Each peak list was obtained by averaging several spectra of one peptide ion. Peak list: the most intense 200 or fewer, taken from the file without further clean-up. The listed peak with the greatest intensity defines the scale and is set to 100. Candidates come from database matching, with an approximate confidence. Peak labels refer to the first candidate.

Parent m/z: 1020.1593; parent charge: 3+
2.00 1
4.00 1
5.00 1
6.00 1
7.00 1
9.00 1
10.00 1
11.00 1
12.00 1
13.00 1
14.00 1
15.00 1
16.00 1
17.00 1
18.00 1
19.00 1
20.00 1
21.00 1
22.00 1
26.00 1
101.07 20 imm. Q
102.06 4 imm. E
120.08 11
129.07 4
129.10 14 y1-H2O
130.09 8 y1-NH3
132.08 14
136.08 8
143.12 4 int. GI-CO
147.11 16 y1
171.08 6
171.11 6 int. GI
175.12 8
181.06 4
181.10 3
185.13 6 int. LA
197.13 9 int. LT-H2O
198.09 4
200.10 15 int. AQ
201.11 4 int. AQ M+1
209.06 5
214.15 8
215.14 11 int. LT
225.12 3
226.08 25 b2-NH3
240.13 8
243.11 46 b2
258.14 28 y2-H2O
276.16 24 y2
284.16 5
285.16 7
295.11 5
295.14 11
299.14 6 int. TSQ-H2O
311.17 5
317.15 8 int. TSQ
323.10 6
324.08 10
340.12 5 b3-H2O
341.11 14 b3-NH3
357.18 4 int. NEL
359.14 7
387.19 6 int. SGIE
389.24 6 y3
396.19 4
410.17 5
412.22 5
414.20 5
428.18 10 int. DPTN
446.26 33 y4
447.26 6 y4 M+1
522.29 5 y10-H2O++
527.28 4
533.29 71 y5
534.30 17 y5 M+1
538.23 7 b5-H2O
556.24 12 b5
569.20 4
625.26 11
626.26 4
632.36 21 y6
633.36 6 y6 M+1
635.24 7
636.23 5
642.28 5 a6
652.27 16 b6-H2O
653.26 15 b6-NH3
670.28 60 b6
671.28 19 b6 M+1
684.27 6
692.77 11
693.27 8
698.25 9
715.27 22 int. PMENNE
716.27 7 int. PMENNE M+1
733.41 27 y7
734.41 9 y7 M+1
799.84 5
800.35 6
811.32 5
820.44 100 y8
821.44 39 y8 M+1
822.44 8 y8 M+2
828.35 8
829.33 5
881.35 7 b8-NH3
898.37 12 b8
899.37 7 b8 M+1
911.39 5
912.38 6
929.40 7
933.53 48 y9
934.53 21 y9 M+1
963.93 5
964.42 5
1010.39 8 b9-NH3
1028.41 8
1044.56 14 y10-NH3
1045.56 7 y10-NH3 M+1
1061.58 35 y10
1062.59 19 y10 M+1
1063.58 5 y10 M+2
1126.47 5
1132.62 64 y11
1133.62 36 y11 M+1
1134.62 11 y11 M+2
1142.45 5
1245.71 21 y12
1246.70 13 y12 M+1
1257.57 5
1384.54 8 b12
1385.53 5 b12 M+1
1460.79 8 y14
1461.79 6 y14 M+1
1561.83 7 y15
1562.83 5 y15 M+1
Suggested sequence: NQDPTNPMENNELTSQLAQISTVSGIEK 0.99
Chemical formula: C126H208N36O50S
Theoretical neutral mass: 3057.4561 Da
Explained intensity: 79%
Bond coverage: 19 of 27
Protein: Basal-body rod modification protein FlgD (flgD, P75936)
Protein positions: 45-72
Residues whose order the peaks leave open: N1-Q2, D3-T5, P7-M8, E9-E12, S15-Q16

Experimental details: The sample is from Escherichia coli. Precursors were fragmented using HCD.